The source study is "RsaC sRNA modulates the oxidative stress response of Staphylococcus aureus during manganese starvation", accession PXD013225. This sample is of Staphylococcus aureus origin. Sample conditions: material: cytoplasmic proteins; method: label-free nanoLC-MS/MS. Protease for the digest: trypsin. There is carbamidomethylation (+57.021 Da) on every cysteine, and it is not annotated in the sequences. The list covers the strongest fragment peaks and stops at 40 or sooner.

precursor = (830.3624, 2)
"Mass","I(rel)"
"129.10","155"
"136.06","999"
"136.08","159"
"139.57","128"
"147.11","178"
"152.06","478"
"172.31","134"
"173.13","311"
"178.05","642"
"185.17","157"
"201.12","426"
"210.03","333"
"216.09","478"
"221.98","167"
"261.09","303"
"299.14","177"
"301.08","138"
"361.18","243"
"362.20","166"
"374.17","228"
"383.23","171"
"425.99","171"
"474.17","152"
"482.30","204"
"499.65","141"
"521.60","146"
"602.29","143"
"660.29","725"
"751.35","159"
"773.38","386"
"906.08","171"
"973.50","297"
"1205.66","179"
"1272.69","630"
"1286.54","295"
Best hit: MEIYGVCKECQDK
Est. probability: 0.90
Runners-up: -
PTMs: only the fixed ones
Elemental formula: C68H110N18O24S3
Monoisotopic mass: 1658.7103 Da
Precursor error: -0.0 ppm
Explained intensity: 13%
Bonds covered: 3 of 12
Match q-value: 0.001
Protein: Peroxide-responsive repressor PerR (perR, Q9RQL3)
Organism: Staphylococcus aureus
Residues whose order the peaks leave open: M1-E2, Y4-D12
Peak labels: 147.11 y1 | 1286.54 y10 | 261.09 b2 | 374.17 b3 | 129.10 y1-H2O | 136.08 imm Y